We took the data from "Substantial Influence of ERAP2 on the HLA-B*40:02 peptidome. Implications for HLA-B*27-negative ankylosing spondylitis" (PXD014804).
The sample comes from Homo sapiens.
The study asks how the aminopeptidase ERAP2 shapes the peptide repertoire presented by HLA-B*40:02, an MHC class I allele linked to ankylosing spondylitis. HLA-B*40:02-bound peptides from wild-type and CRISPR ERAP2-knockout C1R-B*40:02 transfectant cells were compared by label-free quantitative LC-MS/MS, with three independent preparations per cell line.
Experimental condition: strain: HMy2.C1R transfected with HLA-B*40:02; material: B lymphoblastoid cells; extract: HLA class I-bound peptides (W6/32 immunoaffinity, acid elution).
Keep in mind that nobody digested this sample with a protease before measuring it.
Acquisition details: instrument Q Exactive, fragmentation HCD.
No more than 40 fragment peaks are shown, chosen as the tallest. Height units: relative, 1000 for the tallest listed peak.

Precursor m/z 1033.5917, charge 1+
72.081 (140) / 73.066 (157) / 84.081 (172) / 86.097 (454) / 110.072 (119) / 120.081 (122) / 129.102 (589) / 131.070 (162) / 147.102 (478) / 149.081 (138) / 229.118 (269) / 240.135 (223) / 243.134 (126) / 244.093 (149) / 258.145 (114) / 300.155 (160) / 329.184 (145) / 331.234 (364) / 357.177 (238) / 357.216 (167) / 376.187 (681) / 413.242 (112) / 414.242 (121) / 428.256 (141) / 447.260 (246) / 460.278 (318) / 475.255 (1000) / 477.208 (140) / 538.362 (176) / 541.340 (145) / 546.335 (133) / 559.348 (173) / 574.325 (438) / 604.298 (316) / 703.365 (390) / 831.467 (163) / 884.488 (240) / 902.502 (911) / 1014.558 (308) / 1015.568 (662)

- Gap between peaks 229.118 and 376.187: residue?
  The match is phenylalanine (F): gap 147.069, residue mass 147.068.

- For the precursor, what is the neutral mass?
  A neutral mass of 1032.584 Da follows from (m/z − 1.00728) × 1.

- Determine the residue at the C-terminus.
  Leucine or isoleucine, symbol L/I.

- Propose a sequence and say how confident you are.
  VEFVVEKAL
Est. probability: 99%

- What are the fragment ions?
  Imm-V 72.081 | Imm-K-17 84.081 | Imm-L/I 86.097 | Imm-F 120.081 | b2 229.118 | int(EK-18) 240.135 | int(EK) 258.145 | int(EKA) 329.184 | y3 331.234 | int(VEK) 357.216 | b3 376.187 | a4 447.260 | y4 460.278 | b4 475.255 | y5-18 541.340 | y5 559.348 | b5 574.325 | b6 703.365 | b7 831.467 | b8-18 884.488 | b8 902.502

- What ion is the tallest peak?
  Peak at m/z 475.255, assigned b4: the first 4 residues (VEFV), charge 1+.